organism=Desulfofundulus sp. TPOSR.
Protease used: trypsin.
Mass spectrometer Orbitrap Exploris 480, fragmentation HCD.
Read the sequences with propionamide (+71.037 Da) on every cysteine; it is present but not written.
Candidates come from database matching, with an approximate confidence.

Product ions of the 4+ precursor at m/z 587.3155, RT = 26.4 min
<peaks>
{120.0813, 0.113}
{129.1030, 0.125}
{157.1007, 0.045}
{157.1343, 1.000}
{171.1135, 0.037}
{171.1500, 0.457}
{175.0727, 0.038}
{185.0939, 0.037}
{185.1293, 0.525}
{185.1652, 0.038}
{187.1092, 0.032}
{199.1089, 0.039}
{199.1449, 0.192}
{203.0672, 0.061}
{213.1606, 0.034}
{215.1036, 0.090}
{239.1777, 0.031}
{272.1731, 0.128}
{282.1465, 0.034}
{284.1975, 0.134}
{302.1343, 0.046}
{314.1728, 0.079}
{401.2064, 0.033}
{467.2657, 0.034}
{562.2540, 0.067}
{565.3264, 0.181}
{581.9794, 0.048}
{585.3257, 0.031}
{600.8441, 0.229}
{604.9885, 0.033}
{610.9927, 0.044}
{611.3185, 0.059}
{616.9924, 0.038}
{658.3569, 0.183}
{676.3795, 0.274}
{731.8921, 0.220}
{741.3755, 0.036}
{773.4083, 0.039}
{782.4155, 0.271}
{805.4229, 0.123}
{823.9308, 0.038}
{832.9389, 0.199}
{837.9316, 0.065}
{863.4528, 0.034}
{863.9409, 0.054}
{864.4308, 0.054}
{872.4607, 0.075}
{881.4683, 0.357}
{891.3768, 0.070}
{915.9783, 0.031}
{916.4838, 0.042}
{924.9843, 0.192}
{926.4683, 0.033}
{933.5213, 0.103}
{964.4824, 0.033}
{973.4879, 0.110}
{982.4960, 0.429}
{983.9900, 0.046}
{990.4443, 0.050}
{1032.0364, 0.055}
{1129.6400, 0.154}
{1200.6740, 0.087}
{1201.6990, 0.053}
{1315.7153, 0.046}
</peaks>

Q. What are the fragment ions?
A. immonium F (120.0813); y1-H2O (129.1030); a2 (157.1343); internal PT-CO (171.1135); internal VV-CO (171.1500); internal DS-CO (175.0727); internal SP (185.0939); b2 (185.1293); internal IV-CO (185.1652); internal VD-CO (187.1092); internal PT (199.1089); internal VV (199.1449); internal DS (203.0672); internal IV (213.1606); internal VD (215.1036); b3 (284.1975); internal VDS (302.1343); internal VVD (314.1728); internal VVDS (401.2064); y7^2+ (467.2657); internal PTTFD (562.2540); y9^2+ (565.3264); b6 (585.3257); y10^2+ (600.8441); y16^3+ (616.9924); y11^2+ (658.3569); y5 (676.3795); y12^2+ (731.8921); y13-H2O^2+ (773.4083); y13^2+ (782.4155); y6 (805.4229); y14-H2O^2+ (823.9308); y14^2+ (832.9389); y15-H2O^2+ (872.4607); y15^2+ (881.4683); y16-H2O^2+ (915.9783); y7-NH3 (916.4838); y16^2+ (924.9843); y7 (933.5213); y17-H2O^2+ (973.4879); y17^2+ (982.4960); y18^2+ (1032.0364); y9 (1129.6400); y10 (1200.6740); y11 (1315.7153)

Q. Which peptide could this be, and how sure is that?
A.
  AIVVDSPTTFDAPVKEPERFK (confidence 99%)

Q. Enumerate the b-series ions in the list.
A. b2, b3 and b6.

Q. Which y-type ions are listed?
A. y5, y6, y7, y9, y10, y11, y12, y13, y14, y15, y16, y17 and y18.

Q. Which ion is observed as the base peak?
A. m/z 157.1343 corresponds to a2, i.e. the first 2 residues (AI), charge 1+, minus CO.